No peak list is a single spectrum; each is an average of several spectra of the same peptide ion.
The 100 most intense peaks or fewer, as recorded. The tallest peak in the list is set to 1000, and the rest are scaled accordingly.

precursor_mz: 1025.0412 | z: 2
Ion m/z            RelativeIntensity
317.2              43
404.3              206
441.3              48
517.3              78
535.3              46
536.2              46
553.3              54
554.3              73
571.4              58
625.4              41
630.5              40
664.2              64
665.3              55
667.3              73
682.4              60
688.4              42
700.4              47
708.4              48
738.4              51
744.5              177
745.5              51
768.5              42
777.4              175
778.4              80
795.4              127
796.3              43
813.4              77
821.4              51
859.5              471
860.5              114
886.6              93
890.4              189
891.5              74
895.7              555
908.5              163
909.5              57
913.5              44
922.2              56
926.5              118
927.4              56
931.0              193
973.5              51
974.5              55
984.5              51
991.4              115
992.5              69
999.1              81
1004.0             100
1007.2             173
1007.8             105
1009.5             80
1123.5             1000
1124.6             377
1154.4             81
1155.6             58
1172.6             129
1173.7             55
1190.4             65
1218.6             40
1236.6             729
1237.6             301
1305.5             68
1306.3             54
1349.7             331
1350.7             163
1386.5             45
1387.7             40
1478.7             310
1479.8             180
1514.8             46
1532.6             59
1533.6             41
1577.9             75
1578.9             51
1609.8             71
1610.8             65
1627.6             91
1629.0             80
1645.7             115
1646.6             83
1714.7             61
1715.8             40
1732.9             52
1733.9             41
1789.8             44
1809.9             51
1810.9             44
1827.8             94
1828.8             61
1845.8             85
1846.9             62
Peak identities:
- 317.2: y3
- 404.3: y4
- 517.3: y5
- 630.5: y6
- 744.5: y7
- 859.5: y8
- 1123.5: y10
- 1236.6: y11
- 1349.7: y12
- 1478.7: y13
- 1577.9: y14
- 1789.8: y16
- 895.7: y16 2+
- 931.0: y17 2+
- 571.4: b6
- 700.4: b7
- 813.4: b8
- 926.5: b9
- 1190.4: b11
- 1305.5: b12
- 1532.6: b14
- 1645.7: b15
- 1732.9: b16
- 1845.8: b17
- 1218.6: y11-H2O
- 886.6: y16-H2O 2+
- 682.4: b7-H2O
- 795.4: b8-H2O
- 908.5: b9-H2O
- 1009.5: b10-H2O
- 1172.6: b11-H2O
- 1514.8: b14-H2O
- 1627.6: b15-H2O
- 1714.7: b16-H2O
- 1827.8: b17-H2O
- 745.5: y7 isotope
- 796.3: b8-H2O isotope
- 860.5: y8 isotope
- 909.5: b9-H2O isotope
- 927.4: b9 isotope
- 1124.6: y10 isotope
- 1173.7: b11-H2O isotope
- 1237.6: y11 isotope
- 1306.3: b12 isotope
- 1350.7: y12 isotope
- 1479.8: y13 isotope
- 1533.6: b14 isotope
- 1578.9: y14 isotope
- 1646.6: b15 isotope
- 1733.9: b16 isotope
- 1846.9: b17 isotope
Suggested sequence: STAPDVEIITYDNLLSLGK
Probability: 99%
PTMs: none; Elemental formula: C91H149N21O32; Monoisotopic mass: 2048.0678 Da; Matched intensity: 73%; Bonds covered: 14 of 18; From protein: Long-chain-fatty-acid--CoA ligase 2 (lcf2, Q9P7D7); Protein positions: 215-233

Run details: Organism of origin: Schizosaccharomyces pombe. Fragmentation | CID. Fragment tolerance: 0.5 m/z.